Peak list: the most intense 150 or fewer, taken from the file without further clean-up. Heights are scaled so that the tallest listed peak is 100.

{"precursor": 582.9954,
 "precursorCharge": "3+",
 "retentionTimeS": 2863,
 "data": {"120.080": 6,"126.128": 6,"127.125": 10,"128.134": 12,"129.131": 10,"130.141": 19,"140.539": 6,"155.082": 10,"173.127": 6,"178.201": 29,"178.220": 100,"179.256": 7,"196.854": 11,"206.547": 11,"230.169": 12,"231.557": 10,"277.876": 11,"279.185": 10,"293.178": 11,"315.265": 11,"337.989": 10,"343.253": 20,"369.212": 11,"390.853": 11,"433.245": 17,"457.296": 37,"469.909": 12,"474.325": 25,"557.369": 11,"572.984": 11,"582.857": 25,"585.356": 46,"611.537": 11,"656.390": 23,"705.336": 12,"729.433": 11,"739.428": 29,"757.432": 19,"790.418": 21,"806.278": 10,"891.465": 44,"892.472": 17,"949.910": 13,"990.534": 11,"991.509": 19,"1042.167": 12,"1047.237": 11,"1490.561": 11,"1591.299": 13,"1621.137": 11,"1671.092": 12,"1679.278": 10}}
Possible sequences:
1) [TMT6plex]-LNQATVTSNRPGLF (confidence 0.99)
Precursor error: +0.9 ppm
Intensity explained: 41%
Observed mass: 1745.964 Da
Order not shown by the fragments: S8-R10, P11-F14
Assignments:
120.080  imm(F)
126.128  tag reporter
127.125  tag reporter
128.134  tag reporter
129.131  tag reporter
130.141  tag reporter
230.169  cleaved tag
343.253  b1
433.245  y4
457.296  b2
585.356  b3
656.390  b4
739.428  b5-H2O
757.432  b5
790.418  y7
891.465  y8
892.472  y8 isotope
990.534  y9

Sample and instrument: The material is from Mus musculus. Recorded for this sample: run type: fraction series; material: soleus muscle. Proteolytic enzyme: trypsin. Fragmentation by HCD; spectra measured on LTQ Orbitrap Elite.